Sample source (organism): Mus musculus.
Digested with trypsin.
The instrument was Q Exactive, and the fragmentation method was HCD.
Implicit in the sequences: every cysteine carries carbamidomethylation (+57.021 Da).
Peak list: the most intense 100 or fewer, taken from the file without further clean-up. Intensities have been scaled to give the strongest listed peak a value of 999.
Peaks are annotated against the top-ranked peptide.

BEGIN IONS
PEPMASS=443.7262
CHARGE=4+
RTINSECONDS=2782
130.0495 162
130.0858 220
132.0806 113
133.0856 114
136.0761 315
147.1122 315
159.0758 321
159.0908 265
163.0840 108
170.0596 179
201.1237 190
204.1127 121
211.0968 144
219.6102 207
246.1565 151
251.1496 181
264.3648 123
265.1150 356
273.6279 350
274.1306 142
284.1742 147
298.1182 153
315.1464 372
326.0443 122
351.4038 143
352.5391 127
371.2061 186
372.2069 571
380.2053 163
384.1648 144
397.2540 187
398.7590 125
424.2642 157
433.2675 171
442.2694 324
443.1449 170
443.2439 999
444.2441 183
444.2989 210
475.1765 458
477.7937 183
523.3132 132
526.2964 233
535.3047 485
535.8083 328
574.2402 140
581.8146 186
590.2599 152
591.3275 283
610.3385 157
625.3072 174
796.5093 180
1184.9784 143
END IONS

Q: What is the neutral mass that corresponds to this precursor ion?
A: From (m/z − 1.00728) × 4 we get 1770.876 Da.

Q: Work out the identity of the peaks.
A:
- y1-NH3, 130.09
- y1, 147.11
- Imm-W, 159.09
- y2, 284.17
- b2-NH3, 298.12
- b2, 315.15
- y3, 397.25
- y7++, 398.76
- y8-H2O++, 433.27
- b3, 475.18
- y9++, 477.79
- y10-H2O++, 526.30
- y10++, 535.30
- y10++ iso1, 535.81
- b4, 574.24
- y7, 796.51

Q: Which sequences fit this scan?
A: WQCVEDASGTLKLHK
Chance of being right: 99%

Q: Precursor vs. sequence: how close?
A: Since the calculated m/z is 443.7254, the error works out to +1.9 ppm.